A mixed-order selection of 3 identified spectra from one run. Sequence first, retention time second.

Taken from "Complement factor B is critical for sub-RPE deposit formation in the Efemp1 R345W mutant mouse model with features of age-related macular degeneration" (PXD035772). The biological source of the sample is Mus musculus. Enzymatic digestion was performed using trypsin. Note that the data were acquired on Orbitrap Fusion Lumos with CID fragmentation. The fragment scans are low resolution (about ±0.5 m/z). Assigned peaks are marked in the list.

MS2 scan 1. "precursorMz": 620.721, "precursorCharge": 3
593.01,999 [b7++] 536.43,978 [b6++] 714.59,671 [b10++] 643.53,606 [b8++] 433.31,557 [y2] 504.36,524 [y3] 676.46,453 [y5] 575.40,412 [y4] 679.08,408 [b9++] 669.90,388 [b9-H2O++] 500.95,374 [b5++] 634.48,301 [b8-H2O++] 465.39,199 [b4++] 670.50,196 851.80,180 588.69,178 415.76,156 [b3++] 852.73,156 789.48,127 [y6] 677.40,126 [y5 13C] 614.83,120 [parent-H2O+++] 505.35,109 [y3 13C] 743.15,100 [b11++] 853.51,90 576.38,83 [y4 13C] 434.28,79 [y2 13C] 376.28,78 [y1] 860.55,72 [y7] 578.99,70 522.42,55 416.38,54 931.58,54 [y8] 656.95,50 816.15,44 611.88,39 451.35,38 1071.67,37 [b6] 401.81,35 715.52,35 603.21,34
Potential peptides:
* [TMT6plex]-K[TMT6plex]NEVAALTAAGK[TMT6plex], probability 0.99
RT: 105.0 min

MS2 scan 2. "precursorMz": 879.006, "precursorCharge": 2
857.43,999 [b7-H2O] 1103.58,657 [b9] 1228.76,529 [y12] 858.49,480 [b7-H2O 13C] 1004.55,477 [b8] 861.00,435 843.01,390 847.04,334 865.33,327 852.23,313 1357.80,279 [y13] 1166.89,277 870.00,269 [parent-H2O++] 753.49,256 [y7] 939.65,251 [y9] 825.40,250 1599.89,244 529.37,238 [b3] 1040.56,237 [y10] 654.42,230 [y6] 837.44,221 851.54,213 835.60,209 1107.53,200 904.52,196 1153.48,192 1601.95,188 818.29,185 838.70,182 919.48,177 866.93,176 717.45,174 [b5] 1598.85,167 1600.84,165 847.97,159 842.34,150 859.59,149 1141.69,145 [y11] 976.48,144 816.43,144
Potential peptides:
* [TMT6plex]-GLESTTGEVPVVAIR, probability 0.99
RT: 144.2 min

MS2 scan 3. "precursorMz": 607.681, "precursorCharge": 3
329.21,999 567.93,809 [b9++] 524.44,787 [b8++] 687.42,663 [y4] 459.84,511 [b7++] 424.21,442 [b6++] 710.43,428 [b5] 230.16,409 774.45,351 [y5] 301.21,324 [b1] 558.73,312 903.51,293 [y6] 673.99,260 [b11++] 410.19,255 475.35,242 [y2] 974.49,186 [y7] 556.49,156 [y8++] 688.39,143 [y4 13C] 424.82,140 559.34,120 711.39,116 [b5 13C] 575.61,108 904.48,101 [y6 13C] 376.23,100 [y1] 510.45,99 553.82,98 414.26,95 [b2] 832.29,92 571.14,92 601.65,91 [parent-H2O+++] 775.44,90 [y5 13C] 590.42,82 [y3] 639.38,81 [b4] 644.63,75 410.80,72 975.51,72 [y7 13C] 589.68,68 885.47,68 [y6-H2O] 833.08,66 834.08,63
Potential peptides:
* [TMT6plex]-ALPQAHAESPDVK[TMT6plex], probability 0.99
RT: 71.1 min